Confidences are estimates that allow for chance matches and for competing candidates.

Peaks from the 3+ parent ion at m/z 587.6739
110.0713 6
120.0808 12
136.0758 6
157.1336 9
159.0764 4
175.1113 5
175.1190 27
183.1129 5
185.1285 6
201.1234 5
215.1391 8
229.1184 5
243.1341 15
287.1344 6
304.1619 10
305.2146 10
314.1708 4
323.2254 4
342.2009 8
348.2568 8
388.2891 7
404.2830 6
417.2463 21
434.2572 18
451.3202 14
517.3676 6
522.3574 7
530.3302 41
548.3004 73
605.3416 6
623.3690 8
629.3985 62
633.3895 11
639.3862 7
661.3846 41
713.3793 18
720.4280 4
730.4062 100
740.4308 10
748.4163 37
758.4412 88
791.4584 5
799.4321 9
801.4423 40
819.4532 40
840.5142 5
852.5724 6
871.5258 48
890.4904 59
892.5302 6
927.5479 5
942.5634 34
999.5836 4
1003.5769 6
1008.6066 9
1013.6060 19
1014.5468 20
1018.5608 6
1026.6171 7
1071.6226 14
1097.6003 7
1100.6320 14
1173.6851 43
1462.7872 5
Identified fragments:
* 175.1190 = y1
* 304.1619 = y2
* 417.2463 = y3
* 530.3302 = y4
* 629.3985 = y5
* 758.4412 = y6
* 871.5258 = y7
* 942.5634 = y8
* 1013.6060 = y9
* 1100.6320 = y10
* 434.2572 = b1
* 548.3004 = b2
* 661.3846 = b3
* 748.4163 = b4
* 819.4532 = b5
* 890.4904 = b6
* 1003.5769 = b7
* 287.1344 = y2-NH3
* 740.4308 = y6-H2O
* 730.4062 = b4-H2O
* 801.4423 = b5-H2O
* 633.3895 = a3
* 791.4584 = a5
* 157.1336 = int(AL-CO)
* 159.0764 = int(SA)
* 183.1129 = int(LS-H2O)
* 185.1285 = int(AL)
* 201.1234 = int(LS)
* 215.1391 = int(LE-CO)
* 229.1184 = int(EV)
* 243.1341 = int(LE)
* 314.1708 = int(ALE)
* 342.2009 = int(LEV)
* 305.2146 = whole tag
Leading candidate: [+304.2071]-ENLSAALEVILER (confidence 0.99)
Elemental formula: C71[13C]7H134N18[15N]2O25; Monoisotopic mass: 1760.0005 Da; Error: -0.3 ppm; Intensity explained: 77%; From protein: Alpha-catulin (Ctnnal1, D4A739); Residues: 315-327; Protein's organism: Rattus norvegicus; Stretches of unproven order: none

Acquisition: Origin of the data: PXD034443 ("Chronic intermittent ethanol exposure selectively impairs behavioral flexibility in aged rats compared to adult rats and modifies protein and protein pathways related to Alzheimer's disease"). Sampled organism(s): Rattus norvegicus. Conditions of this sample: material: hippocampus; time: aged (70 weeks old at start); tmt mix: ethanol gavage and water gavage rats; fraction: 3. The proteins were cleaved with trypsin. Mass spectrometer: Q Exactive HF.